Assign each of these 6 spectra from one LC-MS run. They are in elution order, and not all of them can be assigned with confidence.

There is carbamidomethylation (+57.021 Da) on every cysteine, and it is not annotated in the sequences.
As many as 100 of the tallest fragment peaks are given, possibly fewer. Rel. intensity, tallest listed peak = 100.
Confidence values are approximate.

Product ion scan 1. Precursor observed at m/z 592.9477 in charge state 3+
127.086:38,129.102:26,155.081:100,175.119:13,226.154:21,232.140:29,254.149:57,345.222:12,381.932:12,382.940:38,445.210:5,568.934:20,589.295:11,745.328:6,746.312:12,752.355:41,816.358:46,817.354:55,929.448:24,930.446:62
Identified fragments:
  175.119 y1
  345.222 y3
  589.295 y5
  752.355 y6
  445.210 y7 2+
  568.934 y14 3+
First choice: ASGEKVEWHYEDGLR picked at isotope +1
ID confidence: 0.65
Other contenders: GTGEKVEWHYEDGLR picked at isotope +1 (confidence 0.25)
Another sequence also explains some of the peaks.

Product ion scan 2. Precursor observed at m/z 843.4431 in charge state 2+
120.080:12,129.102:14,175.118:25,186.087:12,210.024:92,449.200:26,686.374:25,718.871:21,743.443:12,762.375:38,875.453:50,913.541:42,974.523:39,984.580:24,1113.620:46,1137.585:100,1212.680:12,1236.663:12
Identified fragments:
  175.118 y1
  743.443 y7
  913.541 y9
  984.580 y10
  1113.620 y11
  1212.680 y12
  186.087 b2
First choice: NAGTEVEAGLSSPALIR picked at isotope +1
ID confidence: 0.80

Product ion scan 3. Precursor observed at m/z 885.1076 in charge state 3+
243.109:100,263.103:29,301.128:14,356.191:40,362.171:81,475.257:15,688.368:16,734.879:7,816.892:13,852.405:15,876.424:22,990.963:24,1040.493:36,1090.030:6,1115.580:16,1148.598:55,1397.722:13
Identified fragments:
  1115.580 y11
  816.892 y16 2+
  852.405 y17 2+
  990.963 y19 2+
  1040.493 y20 2+
  1090.030 y21 2+
  263.103 b2
  362.171 b3
  475.257 b4
First choice: FDVIVVNYAN(+0.98)GDMVGHTGVFEAAVK
ID confidence: 0.80

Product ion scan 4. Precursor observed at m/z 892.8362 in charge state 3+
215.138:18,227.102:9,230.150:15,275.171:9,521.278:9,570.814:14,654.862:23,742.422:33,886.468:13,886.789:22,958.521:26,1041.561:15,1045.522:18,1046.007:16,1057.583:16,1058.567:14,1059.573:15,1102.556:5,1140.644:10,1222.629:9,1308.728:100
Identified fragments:
  742.422 y7
  1308.728 y12
  654.862 y12 2+
  1041.561 b10
  521.278 b10 2+
  1140.644 b11
  570.814 b11 2+
  215.138 TL internal
  227.102 PE internal
First choice: ETLEAGKQALVLIPEINLGPQTLAR picked at isotope +2
ID confidence: 0.60

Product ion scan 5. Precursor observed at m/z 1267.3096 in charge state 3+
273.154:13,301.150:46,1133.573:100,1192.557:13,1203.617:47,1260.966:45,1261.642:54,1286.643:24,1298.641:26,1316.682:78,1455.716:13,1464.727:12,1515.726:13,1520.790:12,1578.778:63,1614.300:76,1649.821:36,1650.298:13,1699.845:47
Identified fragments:
  1203.617 y12
  1316.682 y13
  1286.643 y24 2+
  1464.727 y27 2+
  1614.300 y30 2+
  1649.821 y31 2+
  301.150 b4
  1578.778 b16
  1192.557 b23 2+
  1298.641 b25 2+
  1455.716 y27-H2O 2+
  273.154 a4
  1260.966 prec-H2O 3+
First choice: GSGVVTAADIQLDHDVEIVN(+0.98)PDHVIANLASNGALNMK picked at isotope +1
ID confidence: 0.85
Other contenders: GSGVVTAADIQ(+0.98)LDHDVEIVNPDHVIANLASNGALNMK picked at isotope +1 (confidence 0.05)

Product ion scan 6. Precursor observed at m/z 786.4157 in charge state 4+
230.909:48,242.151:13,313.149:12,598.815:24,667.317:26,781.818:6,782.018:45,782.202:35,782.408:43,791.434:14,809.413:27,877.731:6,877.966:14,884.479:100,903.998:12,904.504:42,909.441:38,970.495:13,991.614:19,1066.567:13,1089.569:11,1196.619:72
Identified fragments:
  667.317 y5
  909.441 y7
  1196.619 y21 2+
  903.998 b15 2+
  1066.567 b19 2+
  904.504 b15 2+ M+1
First choice: LRTDYVDLLLIHWPAPGNGVELPEYMK picked at isotope +3
ID confidence: 0.60

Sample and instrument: In terms of species, the sample is from Pseudomonas putida KT2440. Experimental condition: strain: PaW85 (KT2440 isogenic); material: whole cells; genotype: wild type; medium: M9 glucose + casamino acids; time: mid-log phase. The peptides result from digestion with trypsin. Measurements were performed with LTQ Orbitrap XL as the instrument.